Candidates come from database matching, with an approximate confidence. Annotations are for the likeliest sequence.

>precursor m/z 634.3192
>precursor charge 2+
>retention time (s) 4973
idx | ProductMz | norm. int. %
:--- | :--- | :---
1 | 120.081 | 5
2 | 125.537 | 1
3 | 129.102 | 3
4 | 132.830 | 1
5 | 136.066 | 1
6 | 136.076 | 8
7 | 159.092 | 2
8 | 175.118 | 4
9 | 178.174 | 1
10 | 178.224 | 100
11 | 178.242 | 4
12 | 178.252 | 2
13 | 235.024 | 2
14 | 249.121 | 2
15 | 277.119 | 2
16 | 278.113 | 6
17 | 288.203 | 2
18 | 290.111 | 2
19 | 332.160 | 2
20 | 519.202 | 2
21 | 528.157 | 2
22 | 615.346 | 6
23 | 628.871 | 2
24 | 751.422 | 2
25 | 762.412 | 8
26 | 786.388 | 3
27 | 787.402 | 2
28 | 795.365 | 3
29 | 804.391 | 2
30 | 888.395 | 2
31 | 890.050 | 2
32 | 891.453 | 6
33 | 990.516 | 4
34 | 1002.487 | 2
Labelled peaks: 175.118 is y1, 288.203 is y2, 615.346 is y5, 762.412 is y6, 891.453 is y7, 990.516 is y8, 278.113 is b2, 120.081 is imm(F), 136.076 is imm(Y)
Suggested sequence: YNVEFPTELR
ID confidence: high
Chemical formula: C58H86N14O18 | Theoretical neutral mass: 1266.6245 Da | Mass error: -0.5 ppm | Matched intensity: 25% | Bond coverage: 6 of 9 | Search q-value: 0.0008 | Measured neutral mass: 1266.624 Da | Order not shown by the fragments: Y1-N2, P6-E8

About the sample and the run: The sample was prepared from Arabidopsis thaliana. The sample: strain: Col-0; method: IP-MS, 140 min gradient, Orbitrap. Digestion of the proteins employed trypsin. The technique used to fragment the peptides was HCD.